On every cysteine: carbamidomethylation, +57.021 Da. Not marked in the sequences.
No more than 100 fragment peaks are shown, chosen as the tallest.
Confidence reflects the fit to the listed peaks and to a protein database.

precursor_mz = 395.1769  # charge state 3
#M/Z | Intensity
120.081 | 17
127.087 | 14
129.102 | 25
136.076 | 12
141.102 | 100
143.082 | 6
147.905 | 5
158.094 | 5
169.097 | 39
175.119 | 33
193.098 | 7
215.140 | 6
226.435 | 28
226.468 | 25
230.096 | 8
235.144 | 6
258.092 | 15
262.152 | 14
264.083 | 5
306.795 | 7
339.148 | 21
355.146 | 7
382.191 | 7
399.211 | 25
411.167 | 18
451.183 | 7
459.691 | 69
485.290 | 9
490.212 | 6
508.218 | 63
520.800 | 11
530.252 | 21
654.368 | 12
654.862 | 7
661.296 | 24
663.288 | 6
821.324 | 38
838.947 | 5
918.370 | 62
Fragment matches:
a2: 141.10
y1-NH3: 158.09
b2: 169.10
y1: 175.12
internal PC-CO: 230.10
internal PC: 258.09
y2: 262.15
y7^3: 306.80
y8^3: 339.15
internal PPC: 355.15
y3: 399.21
y6^2: 411.17
y7-NH3^2: 451.18
y7^2: 459.69
y8^2: 508.22
y4: 530.25
y5: 661.30
y6: 821.32
y7: 918.37
Possible peptides:
* PAPPCMMHSR 0.99
Mass error: -0.6 ppm
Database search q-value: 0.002
Neutral mass: 1182.509 Da

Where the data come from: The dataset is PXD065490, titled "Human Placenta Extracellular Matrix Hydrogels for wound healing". The specimen is from Homo sapiens. The sample: material: decellularized placental extracellular matrix. Protease: trypsin. Which instrument? Orbitrap Exploris 480.